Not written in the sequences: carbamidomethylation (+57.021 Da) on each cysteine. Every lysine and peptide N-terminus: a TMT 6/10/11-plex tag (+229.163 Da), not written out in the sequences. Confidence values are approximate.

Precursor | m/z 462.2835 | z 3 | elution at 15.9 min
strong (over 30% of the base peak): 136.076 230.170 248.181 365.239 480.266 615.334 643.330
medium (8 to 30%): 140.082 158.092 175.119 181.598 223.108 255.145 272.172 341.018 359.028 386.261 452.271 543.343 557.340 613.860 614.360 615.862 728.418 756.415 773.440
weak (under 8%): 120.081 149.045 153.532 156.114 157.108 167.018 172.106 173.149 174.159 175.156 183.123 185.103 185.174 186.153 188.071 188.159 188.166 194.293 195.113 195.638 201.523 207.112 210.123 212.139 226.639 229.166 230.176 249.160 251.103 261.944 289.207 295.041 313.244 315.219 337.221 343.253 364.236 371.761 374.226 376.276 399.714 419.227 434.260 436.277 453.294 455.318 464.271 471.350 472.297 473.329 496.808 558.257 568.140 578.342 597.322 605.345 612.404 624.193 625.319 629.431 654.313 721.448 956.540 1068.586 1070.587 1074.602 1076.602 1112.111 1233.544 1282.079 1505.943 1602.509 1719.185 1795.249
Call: YSYLKPR
P(correct): 99%
Mods: only the fixed ones | Formula: C60[13C]8H107N13[15N]2O15 | Calculated monoisotopic mass: 1383.8280 Da | Precursor error: +0.5 ppm | Explained intensity: 57% | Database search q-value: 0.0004 | Precursor neutral mass: 1383.829 Da
Fragment ions: immonium Y (136.076), y1-H2O (157.108), y1-NH3 (158.092), y1 (175.119), int. SY-CO (223.108), whole tag (230.170), int. SY (251.103), y2-NH3 (255.145), y2 (272.172), y3^2 (315.219), a1 (365.239), y4^2 (371.761), a2 (452.271), y5^2 (453.294), int. KP (455.318), int. LK (471.350), b2 (480.266), y6^2 (496.808), b5^2 (557.340), y3-NH3 (612.404), a3 (615.334), b3-H2O (625.319), y3 (629.431), b3 (643.330), int. SYLK (721.448), a4 (728.418), b4 (756.415)

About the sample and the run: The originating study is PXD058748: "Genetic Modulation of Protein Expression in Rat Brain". This one is from Rattus norvegicus. Experimental condition: material: whole brain. Protease for the digest: trypsin. Instrument used: Orbitrap Fusion. Fragmentation used: HCD.